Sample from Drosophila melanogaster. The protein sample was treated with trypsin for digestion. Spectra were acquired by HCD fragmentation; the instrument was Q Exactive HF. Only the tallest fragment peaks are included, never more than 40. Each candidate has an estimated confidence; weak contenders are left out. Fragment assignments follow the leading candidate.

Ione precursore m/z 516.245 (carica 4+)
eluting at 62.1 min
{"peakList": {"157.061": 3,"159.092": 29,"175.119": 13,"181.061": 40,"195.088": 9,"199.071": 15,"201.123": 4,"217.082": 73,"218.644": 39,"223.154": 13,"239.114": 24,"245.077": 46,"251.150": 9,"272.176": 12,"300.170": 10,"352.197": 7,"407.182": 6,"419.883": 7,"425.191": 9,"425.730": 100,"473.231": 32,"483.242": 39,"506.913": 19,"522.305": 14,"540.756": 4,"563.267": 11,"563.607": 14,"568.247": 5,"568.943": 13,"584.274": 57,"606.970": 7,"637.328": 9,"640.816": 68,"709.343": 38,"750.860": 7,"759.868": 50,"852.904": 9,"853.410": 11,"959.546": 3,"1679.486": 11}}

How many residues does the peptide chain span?
17 residues.

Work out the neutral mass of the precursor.
Neutral mass = 4 × (m/z − 1.00728) = 2060.951 Da.

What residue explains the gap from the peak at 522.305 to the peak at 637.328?
The interval measures 115.023 and matches aspartate (D), residue mass 115.027.

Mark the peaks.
[(175.119, "y1 +R"), (522.305, "y4 +FIS"), (637.328, "y5 +D"), (425.730, "y7(2+) +GR"), (483.242, "y8(2+) +D"), (540.756, "y9(2+) +D"), (584.274, "y10(2+) +S"), (640.816, "y11(2+) +I"), (709.343, "y12(2+) +H"), (473.231, "y12(3+)"), (759.868, "y13(2+) +T"), (506.913, "y13(3+)"), (852.904, "y14(2+) +W"), (568.943, "y14(3+)"), (245.077, "b2 +DE"), (750.860, "y13-H2O(2+)"), (217.082, "a2"), (201.123, "internal IS"), (223.154, "internal HI-CO"), (239.114, "internal TH"), (251.150, "internal HI"), (272.176, "internal IW-CO"), (300.170, "internal IW"), (352.197, "internal THI"), (407.182, "internal WTH-H2O"), (425.191, "internal WTH"), (159.092, "imm W"), (853.410, "y14(2+) isotope")]

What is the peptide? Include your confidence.
DEIWTHISDDGRDFISR
Probability correct: 99%